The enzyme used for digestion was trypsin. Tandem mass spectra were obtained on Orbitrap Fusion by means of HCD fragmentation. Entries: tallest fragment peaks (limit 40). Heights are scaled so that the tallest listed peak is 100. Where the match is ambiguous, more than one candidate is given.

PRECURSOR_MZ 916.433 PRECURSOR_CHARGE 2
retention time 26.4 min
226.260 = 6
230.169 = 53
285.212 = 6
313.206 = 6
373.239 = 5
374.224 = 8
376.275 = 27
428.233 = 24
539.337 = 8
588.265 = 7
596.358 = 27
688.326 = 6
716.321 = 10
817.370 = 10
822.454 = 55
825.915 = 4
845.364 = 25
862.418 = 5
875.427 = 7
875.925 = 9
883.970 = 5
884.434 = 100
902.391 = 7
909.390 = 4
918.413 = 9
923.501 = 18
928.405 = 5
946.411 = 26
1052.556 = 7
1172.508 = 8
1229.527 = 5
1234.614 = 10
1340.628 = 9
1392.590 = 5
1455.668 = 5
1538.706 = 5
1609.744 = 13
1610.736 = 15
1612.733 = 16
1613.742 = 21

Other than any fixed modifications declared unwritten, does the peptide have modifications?
Yes, specifically a TMT 6/10/11-plex tag on the N-terminus, oxidation on M1, carbamidomethylation on C3 and a TMT 6/10/11-plex tag on K11.

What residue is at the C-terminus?
Lysine, i.e. K.

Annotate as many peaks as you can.
376.275 → y1 +K[TMT6plex]
539.337 → y2 +Y
596.358 → y3 +G
822.454 → y5 +PE
923.501 → y6 +T
1340.628 → y9 +C[Carbamidomethyl]QE
1455.668 → y10 +D
428.233 → b2-CH4SO
588.265 → b3-CH4SO
716.321 → b4-CH4SO
845.364 → b5-CH4SO
946.411 → b6-CH4SO
1172.508 → b8-CH4SO
1229.527 → b9-CH4SO
1392.590 → b10-CH4SO
884.434 → parent-CH4SO++
230.169 → intact tag

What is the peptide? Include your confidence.
[TMT6plex]-M[Oxidation]DC[Carbamidomethyl]QETPEGYK[TMT6plex] - high

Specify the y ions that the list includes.
y1, y2, y3, y5, y6, y9 and y10.

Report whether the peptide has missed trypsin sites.
No site was missed.

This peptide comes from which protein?
Filamin-B (FLNB, O75369), residues 2429 to 2439.